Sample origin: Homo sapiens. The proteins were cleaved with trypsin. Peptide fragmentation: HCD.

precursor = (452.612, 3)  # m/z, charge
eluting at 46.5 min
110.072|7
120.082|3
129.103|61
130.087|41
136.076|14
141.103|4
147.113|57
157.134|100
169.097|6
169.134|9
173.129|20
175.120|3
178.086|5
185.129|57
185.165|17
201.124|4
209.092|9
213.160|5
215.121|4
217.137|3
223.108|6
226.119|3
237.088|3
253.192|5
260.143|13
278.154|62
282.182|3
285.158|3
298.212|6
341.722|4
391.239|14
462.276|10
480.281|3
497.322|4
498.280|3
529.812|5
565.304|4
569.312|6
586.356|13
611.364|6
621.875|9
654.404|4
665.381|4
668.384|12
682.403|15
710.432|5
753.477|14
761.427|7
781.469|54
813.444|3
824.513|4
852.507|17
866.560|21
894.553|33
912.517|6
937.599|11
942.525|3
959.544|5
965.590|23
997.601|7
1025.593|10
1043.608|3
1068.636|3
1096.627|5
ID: LALVQRNVAIMK
Confidence in the match: secure, 99%
Lower-ranked matches: none found
Modifications: none
Formula: C60H110N18O15S
Monoisotopic mass: 1354.8119 Da
Matched intensity: 66%
From protein: L-lactate dehydrogenase C chain (LDHC, P07864)
Location: 107-118
Species: Homo sapiens
Precursor neutral mass: 1354.814 Da
Residues whose order the peaks leave open: Q5-V8
Assignments:
147.11,y1
278.15,y2
391.24,y3
462.28,y4
959.54,y8
480.28,y8^2
529.81,y9^2
586.36,y10^2
621.88,y11^2
185.13,b2
298.21,b3
894.55,b8
965.59,b9
129.10,y1-H2O
130.09,y1-NH3
260.14,y2-H2O
942.53,y8-NH3
157.13,a2
866.56,a8
937.60,a9
185.17,internal LV-CO
213.16,internal LV
285.16,internal NVA
497.32,internal LVQR
498.28,internal VQRN